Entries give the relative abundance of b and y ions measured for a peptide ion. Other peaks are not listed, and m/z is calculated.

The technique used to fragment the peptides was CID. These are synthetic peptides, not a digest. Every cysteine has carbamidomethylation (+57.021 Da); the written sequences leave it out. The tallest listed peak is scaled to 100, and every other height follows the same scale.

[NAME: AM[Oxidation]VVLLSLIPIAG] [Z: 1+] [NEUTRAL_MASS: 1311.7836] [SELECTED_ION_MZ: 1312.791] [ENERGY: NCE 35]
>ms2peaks
• 417.217;1 (b4)
• 470.297;1 (y5)
• 530.301;2 (b5)
• 583.381;1 (y6)
• 643.385;6 (b6)
• 670.413;1 (y7)
• 730.417;5 (b7)
• 783.497;1 (y8)
• 843.501;31 (b8)
• 896.582;1 (y9)
• 956.585;100 (b9)
• 995.650;1 (y10)
• 1053.638;3 (b10)
• 1094.718;1 (y11)
• 1166.722;14 (b11)
• 1237.759;28 (b12)
• 1241.754;1 (y12)

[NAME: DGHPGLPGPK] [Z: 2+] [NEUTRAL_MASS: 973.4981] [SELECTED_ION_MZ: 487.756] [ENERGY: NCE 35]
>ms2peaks
• 147.113;1 (y1)
• 173.056;1 (b2)
• 244.166;1 (y2)
• 256.166;1 (y5(2+))
• 289.140;1 (b6(2+))
• 301.187;1 (y3)
• 310.115;39 (b3)
• 333.203;6 (y7(2+))
• 337.666;1 (b7(2+))
• 366.177;1 (b8(2+))
• 398.240;7 (y4)
• 401.732;30 (y8(2+))
• 407.167;2 (b4)
• 414.704;1 (b9(2+))
• 430.243;13 (y9(2+))
• 464.189;1 (b5)
• 511.324;1 (y5)
• 568.345;5 (y6)
• 577.273;5 (b6)
• 665.398;100 (y7)
• 674.326;1 (b7)
• 731.347;2 (b8)
• 802.457;1 (y8)
• 828.400;1 (b9)
• 859.478;1 (y9)

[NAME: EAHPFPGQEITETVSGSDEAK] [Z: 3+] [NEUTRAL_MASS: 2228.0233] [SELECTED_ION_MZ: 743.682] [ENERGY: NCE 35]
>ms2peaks
• 218.103;2 (b4(2+))
• 218.150;2 (y2)
• 275.129;1 (y5(2+))
• 338.146;2 (b3)
• 340.164;1 (b6(2+))
• 347.156;3 (y7(2+))
• 347.193;3 (y3)
• 368.674;3 (b7(2+))
• 435.199;1 (b4)
• 447.214;2 (y9(2+))
• 462.219;6 (y4)
• 497.225;7 (b9(2+))
• 511.735;3 (y10(2+))
• 549.251;9 (y5)
• 553.767;14 (b10(2+))
• 562.259;6 (y11(2+))
• 582.267;5 (b5)
• 604.291;12 (b11(2+))
• 606.273;83 (y6)
• 618.801;4 (y12(2+))
• 668.812;32 (b12(2+))
• 679.320;21 (b6)
• 683.323;2 (y13(2+))
• 693.305;100 (y7)
• 719.336;36 (b13(2+))
• 736.341;1 (b7)
• 747.352;1 (y14(2+))
• 768.870;57 (b14(2+))
• 775.863;2 (y15(2+))
• 792.373;19 (y8)
• 824.389;1 (y16(2+))
• 840.897;5 (b16(2+))
• 884.413;10 (b17(2+))
• 893.421;15 (y9)
• 897.923;3 (y17(2+))
• 941.926;2 (b18(2+))
• 993.442;5 (b9)
• 1014.979;4 (y19(2+))
• 1022.464;11 (y10)
• 1041.966;10 (b20(2+))
• 1050.498;2 (y20(2+))
• 1106.526;5 (b10)
• 1123.511;8 (y11)
• 1207.574;1 (b11)
• 1336.617;1 (b12)
• 1437.664;1 (b13)
• 1493.697;1 (y14)
• 1536.733;1 (b14)

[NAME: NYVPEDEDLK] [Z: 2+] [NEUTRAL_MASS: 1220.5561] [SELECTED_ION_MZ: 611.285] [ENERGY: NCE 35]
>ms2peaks
• 260.197;1 (y2)
• 278.114;1 (b2)
• 310.150;1 (y5(2+))
• 375.224;13 (y3)
• 377.182;42 (b3)
• 423.198;1 (y7(2+))
• 472.732;5 (y8(2+))
• 474.235;3 (b4)
• 504.266;49 (y4)
• 554.264;9 (y9(2+))
• 603.277;100 (b5)
• 619.293;42 (y5)
• 718.304;30 (b6)
• 748.336;2 (y6)
• 845.389;46 (y7)
• 847.347;22 (b7)
• 944.457;7 (y8)
• 962.374;15 (b8)
• 1075.458;1 (b9)
• 1107.520;1 (y9)

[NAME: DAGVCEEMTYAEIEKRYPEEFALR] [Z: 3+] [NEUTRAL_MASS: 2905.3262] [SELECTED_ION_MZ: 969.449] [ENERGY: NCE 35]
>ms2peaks
• 288.203;1 (y2)
• 318.179;1 (y5(2+))
• 343.161;2 (b4)
• 359.240;1 (y3)
• 503.192;1 (b5)
• 506.309;3 (y4)
• 512.759;1 (y8(2+))
• 590.809;2 (y9(2+))
• 632.234;1 (b6)
• 635.351;2 (y5)
• 654.857;11 (y10(2+))
• 719.378;6 (y11(2+))
• 761.277;2 (b7)
• 764.394;1 (y6)
• 775.920;5 (y12(2+))
• 840.441;7 (y13(2+))
• 861.446;4 (y7)
• 875.960;15 (y14(2+))
• 892.318;2 (b8)
• 941.919;8 (b16(2+))
• 957.491;11 (y15(2+))
• 993.365;2 (b9)
• 1008.015;24 (y16(2+))
• 1023.451;2 (b17(2+))
• 1024.510;3 (y8)
• 1073.536;27 (y17(2+))
• 1136.498;2 (b19(2+))
• 1138.057;29 (y18(2+))
• 1156.429;1 (b10)
• 1180.611;1 (y9)
• 1201.020;3 (b20(2+))
• 1202.578;33 (y19(2+))
• 1227.466;2 (b11)
• 1274.554;13 (b21(2+))
• 1282.593;100 (y20(2+))
• 1308.706;1 (y10)
• 1332.128;3 (y21(2+))
• 1356.508;1 (b12)
• 1360.638;4 (y22(2+))
• 1366.615;1 (b23(2+))
• 1437.749;1 (y11)
• 1469.592;1 (b13)
• 1598.635;1 (b14)
• 1679.875;1 (y13)
• 1726.730;1 (b15)

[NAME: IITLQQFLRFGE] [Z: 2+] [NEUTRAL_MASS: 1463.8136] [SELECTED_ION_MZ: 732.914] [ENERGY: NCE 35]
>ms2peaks
• 205.082;1 (y2)
• 227.175;9 (b2)
• 328.223;6 (b3)
• 352.150;22 (y3)
• 441.307;8 (b4)
• 508.251;41 (y4)
• 557.343;34 (b9(2+))
• 569.306;14 (y9(2+))
• 569.366;14 (b5)
• 619.830;49 (y10(2+))
• 621.336;15 (y5)
• 630.877;18 (b10(2+))
• 659.388;82 (b11(2+))
• 676.372;100 (y11(2+))
• 697.424;32 (b6)
• 768.404;13 (y6)
• 844.493;15 (b7)
• 896.462;31 (y7)
• 957.577;26 (b8)
• 1024.521;30 (y8)
• 1113.678;58 (b9)
• 1137.605;11 (y9)
• 1238.653;15 (y10)
• 1260.746;5 (b10)
• 1317.768;5 (b11)
• 1351.737;4 (y11)

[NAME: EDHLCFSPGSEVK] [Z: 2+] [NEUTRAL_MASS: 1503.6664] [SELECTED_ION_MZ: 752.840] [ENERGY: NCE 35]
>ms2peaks
• 245.077;1 (b2)
• 246.181;5 (y2)
• 352.185;1 (y7(2+))
• 375.224;1 (y3)
• 382.136;21 (b3)
• 445.179;1 (b7(2+))
• 462.256;3 (y4)
• 495.220;16 (b4)
• 519.277;3 (y5)
• 522.216;1 (b9(2+))
• 562.276;1 (y10(2+))
• 565.732;1 (b10(2+))
• 616.330;53 (y6)
• 630.806;100 (y11(2+))
• 655.250;14 (b5)
• 679.788;3 (b12(2+))
• 688.319;18 (y12(2+))
• 703.362;41 (y7)
• 802.319;15 (b6)
• 850.430;38 (y8)
• 889.351;22 (b7)
• 986.404;1 (b8)
• 1010.461;92 (y9)
• 1043.425;1 (b9)
• 1123.545;33 (y10)
• 1130.457;2 (b10)
• 1259.500;12 (b11)
• 1260.604;6 (y11)
• 1358.568;9 (b12)

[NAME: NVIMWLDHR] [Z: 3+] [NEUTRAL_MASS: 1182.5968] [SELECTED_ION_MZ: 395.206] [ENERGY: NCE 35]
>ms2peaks
• 156.593;1 (y2(2+))
• 175.119;1 (y1)
• 214.106;15 (y3(2+))
• 214.119;15 (b2)
• 270.648;1 (y4(2+))
• 312.178;1 (y2)
• 327.203;2 (b3)
• 363.688;3 (y5(2+))
• 427.205;1 (y3)
• 429.208;13 (y6(2+))
• 458.243;1 (b4)
• 485.750;100 (y7(2+))
• 505.250;1 (b8(2+))
• 535.284;5 (y8(2+))
• 540.289;13 (y4)
• 644.323;1 (b5)
• 726.368;1 (y5)
• 757.407;1 (b6)
• 872.433;1 (b7)

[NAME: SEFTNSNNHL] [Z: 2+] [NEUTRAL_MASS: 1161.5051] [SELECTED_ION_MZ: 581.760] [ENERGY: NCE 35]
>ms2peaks
• 217.082;28 (b2)
• 269.161;5 (y2)
• 364.150;17 (b3)
• 383.204;6 (y3)
• 400.188;1 (y7(2+))
• 465.198;36 (b4)
• 473.723;100 (y8(2+))
• 497.247;17 (y4)
• 516.213;21 (b9(2+))
• 538.244;4 (y9(2+))
• 666.273;4 (b6)
• 698.322;32 (y6)
• 780.316;2 (b7)
• 799.369;44 (y7)
• 894.359;1 (b8)
• 946.438;52 (y8)
• 1031.418;1 (b9)
• 1075.480;1 (y9)

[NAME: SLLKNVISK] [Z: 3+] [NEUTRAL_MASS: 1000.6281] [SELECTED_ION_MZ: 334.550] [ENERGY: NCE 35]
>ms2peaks
• 147.113;1 (y1)
• 174.118;2 (y3(2+))
• 201.123;12 (b2)
• 221.655;1 (b4(2+))
• 223.652;1 (y4(2+))
• 234.145;5 (y2)
• 278.676;1 (b5(2+))
• 280.674;1 (y5(2+))
• 314.207;8 (b3)
• 344.721;3 (y6(2+))
• 347.229;6 (y3)
• 384.753;1 (b7(2+))
• 401.263;100 (y7(2+))
• 428.269;1 (b8(2+))
• 442.302;1 (b4)
• 446.297;1 (y4)
• 457.805;2 (y8(2+))
• 556.345;1 (b5)
• 560.340;1 (y5)
• 655.414;3 (b6)
• 688.435;1 (y6)